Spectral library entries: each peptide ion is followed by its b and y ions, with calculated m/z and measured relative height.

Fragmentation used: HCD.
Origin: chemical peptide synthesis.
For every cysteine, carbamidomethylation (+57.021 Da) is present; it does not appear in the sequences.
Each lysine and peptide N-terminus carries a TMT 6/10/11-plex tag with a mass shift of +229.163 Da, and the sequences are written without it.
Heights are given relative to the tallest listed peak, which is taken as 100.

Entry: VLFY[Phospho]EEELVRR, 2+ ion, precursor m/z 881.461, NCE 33
{175.119, 91} = y1; {329.239, 100} = b1; {331.220, 7} = y2; {430.288, 8} = y3; {442.323, 45} = b2;
{543.373, 17} = y4; {589.391, 25} = b3; {672.415, 15} = y5; {717.345, 11} = y10++; {794.405, 12} = b10++;
{801.458, 13} = y6; {961.463, 12} = b5; {1090.506, 9} = b6; {1173.530, 11} = y8; {1219.549, 13} = b7;
{1320.598, 13} = y9; {1332.633, 5} = b8; {1431.701, 5} = b9; {1433.682, 19} = y10; {1587.802, 16} = b10

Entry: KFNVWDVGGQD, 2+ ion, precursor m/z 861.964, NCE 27
{262.103, 7} = y2; {319.125, 4} = y3; {376.146, 6} = y4; {475.215, 7} = y5; {567.347, 13} = b5++;
{590.242, 4} = y6; {624.861, 100} = b6++; {674.395, 43} = b7++; {702.906, 23} = b8++; {731.416, 17} = b9++;
{795.446, 32} = b10++; {848.539, 6} = b3; {947.608, 11} = b4; {1133.687, 6} = b5; {1248.714, 12} = b6;
{1347.782, 6} = b7

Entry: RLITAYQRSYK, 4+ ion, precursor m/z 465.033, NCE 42
{193.639, 59} = b1++; {250.181, 11} = b2++; {270.173, 2} = y2++; {306.723, 10} = b3++; {357.247, 22} = b4++;
{376.276, 100} = y1; {382.215, 3} = y7+++; {386.271, 13} = b1; {391.740, 6} = y4++; {392.766, 65} = b5++;
{411.254, 12} = b8+++; {440.265, 4} = b9+++; {455.769, 19} = y5++; {474.297, 39} = b6++; {494.619, 5} = b10+++;
{499.355, 6} = b2; {537.301, 35} = y6++; {538.327, 39} = b7++; {539.339, 53} = y2; {572.819, 45} = y7++;
{612.439, 4} = b3; {616.377, 3} = b8++; {623.343, 56} = y8++; {626.371, 57} = y3; {679.885, 10} = y9++;
{713.487, 7} = b4; {736.427, 7} = y10++; {741.425, 4} = b10++; {784.524, 18} = b5; {947.588, 6} = b6;
{1075.646, 2} = b7